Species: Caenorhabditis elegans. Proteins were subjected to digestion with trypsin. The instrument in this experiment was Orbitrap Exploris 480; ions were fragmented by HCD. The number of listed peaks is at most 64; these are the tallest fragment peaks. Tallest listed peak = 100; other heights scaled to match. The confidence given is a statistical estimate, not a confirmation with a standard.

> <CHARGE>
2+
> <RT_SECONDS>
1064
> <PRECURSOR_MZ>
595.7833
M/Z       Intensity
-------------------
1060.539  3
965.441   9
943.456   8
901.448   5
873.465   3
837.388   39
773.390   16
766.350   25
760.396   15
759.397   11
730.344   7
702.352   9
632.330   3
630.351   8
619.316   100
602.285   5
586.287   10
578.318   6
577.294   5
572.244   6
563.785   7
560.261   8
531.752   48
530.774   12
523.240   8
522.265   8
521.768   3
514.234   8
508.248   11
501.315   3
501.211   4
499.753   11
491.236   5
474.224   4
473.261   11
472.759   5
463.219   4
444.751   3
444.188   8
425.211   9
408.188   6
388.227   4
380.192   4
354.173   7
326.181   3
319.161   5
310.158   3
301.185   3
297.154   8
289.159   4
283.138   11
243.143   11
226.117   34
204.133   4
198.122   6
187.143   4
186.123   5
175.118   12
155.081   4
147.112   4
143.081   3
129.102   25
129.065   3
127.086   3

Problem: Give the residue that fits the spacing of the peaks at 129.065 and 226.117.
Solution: The gap comes to 97.052. The residue that fits is proline (P), residue mass 97.053.

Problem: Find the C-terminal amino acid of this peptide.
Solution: R, that is, arginine.

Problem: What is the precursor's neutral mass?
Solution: Result 1189.552 Da; calc: (m/z − 1.00728) × 2.

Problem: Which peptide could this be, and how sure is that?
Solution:
1. AGPQAM(+15.99)PPSYR (near certain, 99%)

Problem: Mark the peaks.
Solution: 175.118 (y1) | 522.265 (y4) | 619.316 (y5) | 310.158 (y5²⁺) | 837.388 (y7) | 965.441 (y8) | 531.752 (y9²⁺) | 560.261 (y10²⁺) | 129.065 (b2) | 226.117 (b3) | 354.173 (b4) | 425.211 (b5) | 572.244 (b6) | 766.350 (b8) | 602.285 (y5-NH3) | 702.352 (y6-CH4SO) | 773.390 (y7-CH4SO) | 901.448 (y8-CH4SO) | 474.224 (y8-H2O²⁺) | 499.753 (y9-CH4SO²⁺) | 523.240 (y9-NH3²⁺) | 408.188 (b5-NH3) | 508.248 (b6-CH4SO) | 198.122 (a3) | 326.181 (a4) | 563.785 (precursor-CH4SO²⁺) | 127.086 (internal-GP-CO) | 155.081 (internal-GP) | 283.138 (internal-GPQ) | 297.154 (internal-PQA) | 444.188 (internal-PQAM(+15.99))

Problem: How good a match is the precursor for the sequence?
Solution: The theoretical value, m/z 595.7848, yields a relative error of -2.5 ppm.

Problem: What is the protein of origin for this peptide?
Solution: RRM domain-containing protein (hrpf-2, Q8MXR2), residues 446 to 456.

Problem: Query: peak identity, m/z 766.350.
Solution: Peak m/z 766.350 -> b8: the first 8 residues (AGPQAMPP), charge 1+.